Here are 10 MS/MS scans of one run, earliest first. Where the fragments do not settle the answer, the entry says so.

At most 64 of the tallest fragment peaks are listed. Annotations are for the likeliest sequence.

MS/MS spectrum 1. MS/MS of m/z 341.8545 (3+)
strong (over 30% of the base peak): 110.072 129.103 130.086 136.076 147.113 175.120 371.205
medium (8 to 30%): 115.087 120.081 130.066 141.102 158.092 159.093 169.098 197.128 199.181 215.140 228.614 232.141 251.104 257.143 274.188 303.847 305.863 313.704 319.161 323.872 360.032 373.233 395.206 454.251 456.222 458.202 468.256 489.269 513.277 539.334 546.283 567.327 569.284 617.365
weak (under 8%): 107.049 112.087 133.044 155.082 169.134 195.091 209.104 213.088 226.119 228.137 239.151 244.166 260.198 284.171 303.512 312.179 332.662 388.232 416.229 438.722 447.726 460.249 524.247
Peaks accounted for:
- 147.113: y1 +K
- 319.161: y3 +GD
- 456.222: y4 +H
- 228.614: y4²⁺
- 371.205: b3 +VRD
- 468.256: b4 +P
- 567.327: b5 +V
- 438.722: b8²⁺ +HGD
- 129.103: y1-H2O
- 130.086: y1-NH3
- 239.151: b2-NH3
- 226.119: b4-NH3²⁺
- 539.334: a5
- 110.072: imm H
- 112.087: imm R-NH3
Candidates, best first:
#1 VRDPVHGDK with an M+1 precursor (confidence 80%)

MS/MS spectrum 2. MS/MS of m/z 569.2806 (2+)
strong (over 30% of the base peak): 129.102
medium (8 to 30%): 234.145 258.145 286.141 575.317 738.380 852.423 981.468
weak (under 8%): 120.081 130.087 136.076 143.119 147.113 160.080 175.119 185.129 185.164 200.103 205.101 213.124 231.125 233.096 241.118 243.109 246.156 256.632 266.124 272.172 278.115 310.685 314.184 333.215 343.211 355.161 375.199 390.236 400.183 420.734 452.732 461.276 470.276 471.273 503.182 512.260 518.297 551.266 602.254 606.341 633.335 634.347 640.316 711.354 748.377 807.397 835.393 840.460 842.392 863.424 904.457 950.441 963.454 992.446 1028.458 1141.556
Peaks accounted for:
- 147.113: y1 +K
- 234.145: y2 +S
- 333.215: y3 +V
- 390.236: y4 +G
- 461.276: y5 +A
- 518.297: y6 +G
- 575.317: y7 +G
- 738.380: y8 +Y
- 852.423: y9 +N
- 981.468: y10 +E
- 286.141: b2 +[Carbamidomethyl]-VE
- 400.183: b3 +N
- 130.087: y1-NH3
- 835.393: y9-NH3
- 963.454: y10-H2O
- 602.254: b5-H2O
- 129.102: a1
- 258.145: a2
- 243.109: int. GGAG
- 278.115: int. NY
- 136.076: imm Y
Candidates, best first:
#1 [Carbamidomethyl]-VENYGGAGVSK (confidence 85%)

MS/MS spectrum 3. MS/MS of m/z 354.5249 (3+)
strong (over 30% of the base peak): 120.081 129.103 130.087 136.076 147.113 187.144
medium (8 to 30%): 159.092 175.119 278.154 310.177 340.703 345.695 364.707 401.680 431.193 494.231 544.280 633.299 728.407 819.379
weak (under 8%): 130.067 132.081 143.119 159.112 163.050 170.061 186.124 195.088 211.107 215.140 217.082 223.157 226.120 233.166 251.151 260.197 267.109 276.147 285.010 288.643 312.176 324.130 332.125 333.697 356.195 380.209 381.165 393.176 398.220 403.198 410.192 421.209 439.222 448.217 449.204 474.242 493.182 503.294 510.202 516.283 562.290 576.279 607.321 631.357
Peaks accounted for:
- 147.113: y1 +K
- 310.177: y2 +Y
- 439.222: y3 +E
- 576.279: y4 +H
- 288.643: y4²⁺
- 633.299: y5 +G
- 819.379: y6 +W
- 410.192: y6²⁺
- 474.242: y7²⁺ +K
- 129.103: y1-H2O
- 130.087: y1-NH3
- 421.209: y3-H2O
- 211.107: y3-H2O²⁺
- 401.680: y6-NH3²⁺
- 324.130: int. GHE
- 381.165: int. WGH
- 136.076: imm Y
- 159.092: imm W
Candidates, best first:
#1 LKWGHEYK with an M+1 precursor (confidence 99%)

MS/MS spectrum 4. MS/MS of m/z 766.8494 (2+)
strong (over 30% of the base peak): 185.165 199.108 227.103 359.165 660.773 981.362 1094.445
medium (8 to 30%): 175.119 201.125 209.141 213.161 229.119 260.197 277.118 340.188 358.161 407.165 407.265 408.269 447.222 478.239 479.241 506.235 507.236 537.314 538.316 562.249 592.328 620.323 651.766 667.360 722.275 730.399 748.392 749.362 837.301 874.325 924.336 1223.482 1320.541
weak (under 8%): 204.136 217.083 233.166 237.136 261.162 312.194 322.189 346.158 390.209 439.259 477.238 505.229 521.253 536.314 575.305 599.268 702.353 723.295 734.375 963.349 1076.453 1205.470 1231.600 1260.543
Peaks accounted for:
- 447.222: y4
- 562.249: y5 +N[Deamidated]
- 722.275: y6 +C[Carbamidomethyl]
- 837.301: y7 +D
- 924.336: y8 +S
- 981.362: y9 +G
- 1094.445: y10 +I
- 1223.482: y11 +E
- 1320.541: y12 +P
- 660.773: y12²⁺
- 213.161: b2 +VL
- 439.259: b4 +PE
- 963.349: y9-H2O
- 1205.470: y11-H2O
- 651.766: y12-H2O²⁺
- 185.165: a2
- 340.188: int. LPE
- 599.268: int. PEIGSD
Candidates, best first:
#1 VLPEIGSDC[Carbamidomethyl]N[Deamidated]GNEK (confidence 99%)

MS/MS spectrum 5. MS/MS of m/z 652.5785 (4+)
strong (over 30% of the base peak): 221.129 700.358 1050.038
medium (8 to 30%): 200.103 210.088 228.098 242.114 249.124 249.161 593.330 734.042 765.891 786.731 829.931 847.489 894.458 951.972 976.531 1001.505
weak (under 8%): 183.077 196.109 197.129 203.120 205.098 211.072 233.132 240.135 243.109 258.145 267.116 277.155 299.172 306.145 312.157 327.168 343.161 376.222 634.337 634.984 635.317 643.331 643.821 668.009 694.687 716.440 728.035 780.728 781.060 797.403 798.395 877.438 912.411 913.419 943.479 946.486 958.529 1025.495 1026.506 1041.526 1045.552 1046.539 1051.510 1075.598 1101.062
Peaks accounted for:
- 593.330: y10²⁺
- 765.891: y13²⁺ +ESE
- 829.931: y14²⁺ +K
- 894.458: y15²⁺ +E
- 951.972: y16²⁺ +D
- 634.984: y16³⁺
- 1001.505: y17²⁺ +V
- 668.009: y17³⁺
- 1050.038: y18²⁺ +P
- 700.358: y18³⁺
- 734.042: y19³⁺ +T
- 786.731: y21³⁺ +GT
- 249.124: b2 +TF
- 306.145: b3 +G
- 1041.526: y18-NH3²⁺
- 913.419: b16-H2O²⁺
- 221.129: a2
- 197.129: int. PV
- 205.098: int. FG
- 240.135: int. EK-H2O
- 258.145: int. EK
- 312.157: int. PVD
- 635.317: y16³⁺ 13C
Candidates, best first:
#1 TFGTTPVDEKESEHREGFTALVR with an M+1 precursor (confidence 90%)

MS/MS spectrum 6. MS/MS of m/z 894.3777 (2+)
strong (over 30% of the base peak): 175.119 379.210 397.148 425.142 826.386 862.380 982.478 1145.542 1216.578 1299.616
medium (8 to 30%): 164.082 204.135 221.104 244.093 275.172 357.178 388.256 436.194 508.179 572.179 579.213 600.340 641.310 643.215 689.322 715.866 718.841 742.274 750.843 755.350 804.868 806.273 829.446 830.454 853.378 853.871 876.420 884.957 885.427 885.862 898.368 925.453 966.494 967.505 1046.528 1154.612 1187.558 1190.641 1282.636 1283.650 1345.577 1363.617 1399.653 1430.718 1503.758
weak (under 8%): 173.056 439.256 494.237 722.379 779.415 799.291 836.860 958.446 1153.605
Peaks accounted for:
- 175.119: y1 +R
- 379.210: y3 +GF
- 494.237: y4 +D
- 641.310: y5 +F
- 755.350: y6 +N
- 826.386: y7 +A
- 925.453: y8 +V
- 982.478: y9 +G
- 1145.542: y10 +Y
- 1216.578: y11 +A
- 1363.617: y12 +M[Oxidation]
- 750.843: y13²⁺ +H
- 836.860: y15²⁺ +GD
- 173.056: b2 +N[Deamidated]G
- 425.142: b4 +DH
- 572.179: b5 +M[Oxidation]
- 643.215: b6 +A
- 806.273: b7 +Y
- 1299.616: y12-CH4SO
- 718.841: y13-CH4SO²⁺
- 804.868: y15-CH4SO²⁺
- 508.179: b5-CH4SO
- 579.213: b6-CH4SO
- 898.368: b9-CH4SO
- 397.148: a4
- 862.380: prec-CH4SO²⁺
- 885.862: prec-NH3²⁺
Candidates, best first:
#1 N[Deamidated]GDHM[Oxidation]AYGVANFDGFR (confidence 99%)

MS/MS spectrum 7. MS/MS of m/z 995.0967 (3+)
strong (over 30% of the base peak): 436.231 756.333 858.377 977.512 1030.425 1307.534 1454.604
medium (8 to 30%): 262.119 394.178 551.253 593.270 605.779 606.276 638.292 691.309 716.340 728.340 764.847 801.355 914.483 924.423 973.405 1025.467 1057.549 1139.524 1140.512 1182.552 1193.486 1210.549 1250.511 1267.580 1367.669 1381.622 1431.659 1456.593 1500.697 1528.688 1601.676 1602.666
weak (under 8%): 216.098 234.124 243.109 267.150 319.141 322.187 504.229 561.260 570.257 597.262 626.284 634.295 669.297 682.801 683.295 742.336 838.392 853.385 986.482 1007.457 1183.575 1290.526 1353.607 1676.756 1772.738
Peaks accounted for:
- 322.187: y2 +FR
- 436.231: y3 +N
- 551.253: y4 +D
- 638.292: y5 +S
- 801.355: y6 +Y
- 858.377: y7 +G
- 973.405: y8 +D
- 1030.425: y9 +G
- 1193.486: y10 +Y
- 1250.511: y11 +G
- 1307.534: y12 +G
- 1454.604: y13 +F
- 1601.676: y14 +F
- 1772.738: y16 +GN
- 593.270: b5
- 756.333: b6 +Y
- 853.385: b7 +P
- 924.423: b8 +A
- 1025.467: b9 +T
- 1139.524: b10 +N
- 570.257: b10²⁺
- 1210.549: b11 +A
- 605.779: b11²⁺
- 1267.580: b12 +G
- 634.295: b12²⁺
- 1381.622: b13 +N
- 691.309: b13²⁺
- 1528.688: b14 +F
- 764.847: b14²⁺
- 1007.457: b9-H2O
- 504.229: b9-H2O²⁺
- 561.260: b10-H2O²⁺
- 597.262: b11-NH3²⁺
- 682.801: b13-NH3²⁺
- 728.340: a6
- 1182.552: a11
- 1500.697: a14
- 216.098: int. TN
- 234.124: int. NF-CO
- 243.109: int. NAG
- 262.119: int. NF
- 319.141: int. GNF
- 606.276: b11²⁺ 13C
- 1602.666: y14 13C
Candidates, best first:
#1 SSFDRYPATNAGNFFGGYGDGYSDNFR with an M+1 precursor (confidence 99%)

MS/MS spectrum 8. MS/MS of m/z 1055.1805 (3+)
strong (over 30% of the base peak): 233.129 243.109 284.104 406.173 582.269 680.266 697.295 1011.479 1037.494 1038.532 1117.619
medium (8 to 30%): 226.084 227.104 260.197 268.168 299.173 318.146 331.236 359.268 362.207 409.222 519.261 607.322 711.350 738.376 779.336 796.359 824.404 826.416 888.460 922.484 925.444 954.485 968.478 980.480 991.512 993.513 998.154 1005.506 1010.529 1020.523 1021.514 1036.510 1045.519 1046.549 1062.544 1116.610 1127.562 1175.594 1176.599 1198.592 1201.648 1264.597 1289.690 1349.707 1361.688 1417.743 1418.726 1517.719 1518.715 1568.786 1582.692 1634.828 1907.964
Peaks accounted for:
- 260.197: y2 +LK
- 331.236: y3 +A
- 1568.786: y14
- 1907.964: y17 +PEI
- 954.485: y17²⁺
- 1198.592: y21²⁺
- 268.168: b3 +LGP
- 1417.743: y13-CH4SO
- 922.484: y17-CH4SO²⁺
Candidates, best first:
#1 LGPYGFMC[Carbamidomethyl]LNTPEISGNQGLKDQYM[Oxidation]ALK with an M+2 precursor (confidence 60%)

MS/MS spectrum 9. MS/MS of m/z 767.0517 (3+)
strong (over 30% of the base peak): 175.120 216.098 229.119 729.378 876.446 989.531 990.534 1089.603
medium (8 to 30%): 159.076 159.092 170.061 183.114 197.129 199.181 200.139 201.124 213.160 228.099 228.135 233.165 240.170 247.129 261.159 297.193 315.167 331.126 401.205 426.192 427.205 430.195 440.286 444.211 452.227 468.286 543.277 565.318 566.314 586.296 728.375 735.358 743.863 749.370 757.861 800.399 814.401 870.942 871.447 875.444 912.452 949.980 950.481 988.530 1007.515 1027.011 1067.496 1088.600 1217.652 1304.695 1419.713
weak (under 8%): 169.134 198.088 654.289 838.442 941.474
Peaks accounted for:
- 247.129: y2 +ID
- 401.205: y4 +PG
- 159.076: b2 +GT
- 757.861: b14²⁺
- 814.401: b15²⁺ +L
- 870.942: b16²⁺ +I
- 949.980: b18²⁺ +TG
- 1027.011: b20²⁺ +PG
- 229.119: y2-H2O
- 228.099: b3-H2O
- 912.452: b17-H2O²⁺
- 941.474: b18-NH3²⁺
- 871.447: b16²⁺ 13C
- 950.481: b18²⁺ 13C
Candidates, best first:
#1 GTSDFLGINHYATHLITGPGID (confidence 85%)
Specificity: one end was not made by the enzyme

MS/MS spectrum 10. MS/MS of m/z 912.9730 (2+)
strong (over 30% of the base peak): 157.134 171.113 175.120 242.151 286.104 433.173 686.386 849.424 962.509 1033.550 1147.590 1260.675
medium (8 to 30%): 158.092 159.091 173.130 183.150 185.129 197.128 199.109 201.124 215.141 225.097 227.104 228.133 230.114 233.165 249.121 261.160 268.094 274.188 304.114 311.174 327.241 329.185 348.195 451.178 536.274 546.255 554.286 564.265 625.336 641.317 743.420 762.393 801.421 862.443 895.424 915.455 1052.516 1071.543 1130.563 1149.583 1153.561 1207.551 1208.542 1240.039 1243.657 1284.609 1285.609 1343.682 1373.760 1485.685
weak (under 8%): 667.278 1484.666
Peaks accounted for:
- 175.120: y1 +R
- 625.336: y5
- 762.393: y6 +H
- 849.424: y7 +S
- 962.509: y8 +L
- 1033.550: y9 +A
- 1147.590: y10 +N
- 1260.675: y11 +L
- 1373.760: y12 +L
- 304.114: b3 +DST
- 564.265: b5 +FL
- 158.092: y1-NH3
- 1130.563: y10-NH3
- 1243.657: y11-NH3
- 286.104: b3-H2O
- 433.173: b4-H2O
- 546.255: b5-H2O
- 536.274: a5
- 157.134: int. AL-CO
- 173.130: int. LS-CO
- 185.129: int. AL
- 201.124: int. LS
- 225.097: int. SH
- 233.165: int. FL-CO
- 261.160: int. FL
Candidates, best first:
#1 DSTFLLNALSHSSYIR with an M+1 precursor (confidence 99%)

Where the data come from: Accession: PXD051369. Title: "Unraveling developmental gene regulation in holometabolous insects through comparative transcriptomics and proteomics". Sample: Bombyx mori. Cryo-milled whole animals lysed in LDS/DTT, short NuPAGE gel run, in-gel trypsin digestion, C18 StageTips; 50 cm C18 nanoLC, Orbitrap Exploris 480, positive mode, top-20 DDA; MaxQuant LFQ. Recorded for this sample: material: whole animal; time: pupa, day 3 post-pupation; stage: pupa. Proteolytic enzyme: trypsin. Instrument: Orbitrap Exploris 480 (fragmentation by HCD).